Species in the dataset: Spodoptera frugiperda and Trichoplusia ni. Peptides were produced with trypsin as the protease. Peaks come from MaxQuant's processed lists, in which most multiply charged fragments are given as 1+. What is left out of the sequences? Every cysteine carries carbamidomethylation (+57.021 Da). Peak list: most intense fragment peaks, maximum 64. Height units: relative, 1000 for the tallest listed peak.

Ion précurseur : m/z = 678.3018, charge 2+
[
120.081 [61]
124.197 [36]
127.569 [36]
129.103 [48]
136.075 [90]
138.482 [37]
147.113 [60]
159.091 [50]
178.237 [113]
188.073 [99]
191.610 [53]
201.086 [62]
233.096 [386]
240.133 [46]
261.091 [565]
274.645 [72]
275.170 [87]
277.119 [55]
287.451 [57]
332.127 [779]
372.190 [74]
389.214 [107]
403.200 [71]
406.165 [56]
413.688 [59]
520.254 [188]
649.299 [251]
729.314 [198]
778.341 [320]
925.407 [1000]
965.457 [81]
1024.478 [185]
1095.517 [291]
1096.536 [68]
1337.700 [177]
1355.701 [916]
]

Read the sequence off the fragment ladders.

Precursor m/z 678.3018 at 2+ works out to 1354.589 Da neutral mass.

The y-ion series, read from the C-terminus, with a start of 19.018 (water plus a proton):
y1 147.113: +128.095 = K
y2 275.170: +128.057 = Q
y3 389.214: +114.044 = N
y4 520.254: +131.040 = M
y5 649.299: +129.045 = E
y6 778.341: +129.042 = E
y7 925.407: +147.066 = F
y8 1024.478: +99.071 = V
y9 1095.517: +71.039 = A
Difference between MH+ and the last y ion: 260.08 = a gap that fits E + M (order open)

b series, read from the N-terminus, beginning at a proton (1.007):
b2 261.091: +260.084 = a gap that fits E + M (order open)
b3 332.127: +71.036 = A

Putting the steps together: [260.084]AVFEEMNQK. This is not a full sequence.

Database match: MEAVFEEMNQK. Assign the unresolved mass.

Gap 260.084 -> ME (260.083)
Calculated mass 1354.590 Da; observed 1354.589 Da.

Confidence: very strong, 99%
Identified fragments: y(1) 147.11, y(2) 275.17, y(3) 389.21, y(4) 520.25, y(5) 649.30, y(6) 778.34, y(7) 925.41, y(8) 1024.48, y(9) 1095.52, b(2) 261.09, b(3) 332.13, y(1)-H2O 129.10, y(3)-NH3 372.19, a(2) 233.10, internal EA 201.09, internal FE 277.12, imm. F 120.08